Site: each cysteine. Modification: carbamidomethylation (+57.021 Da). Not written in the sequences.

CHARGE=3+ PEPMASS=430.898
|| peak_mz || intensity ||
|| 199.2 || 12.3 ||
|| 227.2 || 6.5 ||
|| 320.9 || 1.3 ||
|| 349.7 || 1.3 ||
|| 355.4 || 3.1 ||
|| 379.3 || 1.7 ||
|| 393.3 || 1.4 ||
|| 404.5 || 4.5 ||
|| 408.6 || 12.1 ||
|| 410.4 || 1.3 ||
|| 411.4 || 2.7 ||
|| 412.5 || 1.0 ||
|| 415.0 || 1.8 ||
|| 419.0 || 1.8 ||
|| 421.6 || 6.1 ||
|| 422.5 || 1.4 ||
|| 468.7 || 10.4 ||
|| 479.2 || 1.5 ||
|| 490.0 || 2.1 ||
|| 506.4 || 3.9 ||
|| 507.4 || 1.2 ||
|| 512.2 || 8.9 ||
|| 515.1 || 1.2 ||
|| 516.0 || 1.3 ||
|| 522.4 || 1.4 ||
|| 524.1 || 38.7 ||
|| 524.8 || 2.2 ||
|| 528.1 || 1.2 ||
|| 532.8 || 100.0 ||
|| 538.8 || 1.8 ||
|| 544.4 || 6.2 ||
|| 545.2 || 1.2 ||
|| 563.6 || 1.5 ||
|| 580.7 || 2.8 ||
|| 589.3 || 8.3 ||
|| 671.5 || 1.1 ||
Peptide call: LIQDSNLQGHR(+10)
Confidence: confident, 99%
Modified residues: a heavy SILAC label on R11 | Elemental formula: C47[13C]6H89N15[15N]4O18 | Theoretical neutral mass: 1289.6716 Da | Share of listed intensity explained: 56% | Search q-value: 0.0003 | Protein: UDP-N-acetylenolpyruvoylglucosamine reductase (murB, A6QF47) | Position in protein: 239-249 | Observed mass: 1289.672 Da
What each peak is:
199.2: a2
227.2: b2
355.4: b3
411.4: y7^2+
468.7: y8^2+
532.8: y9^2+
589.3: y10^2+

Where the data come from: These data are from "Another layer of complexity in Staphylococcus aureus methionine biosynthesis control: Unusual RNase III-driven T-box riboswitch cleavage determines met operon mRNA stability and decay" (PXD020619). This sample is of Staphylococcus aureus subsp. aureus str. Newman origin. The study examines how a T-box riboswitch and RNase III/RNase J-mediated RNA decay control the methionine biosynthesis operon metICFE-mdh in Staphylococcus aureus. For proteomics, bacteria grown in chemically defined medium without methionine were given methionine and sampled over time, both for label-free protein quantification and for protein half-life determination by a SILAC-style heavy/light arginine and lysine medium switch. The peptides result from digestion with trypsin. Which fragmentation method? CID. Low-resolution MS/MS; allow 0.5 m/z on fragment masses.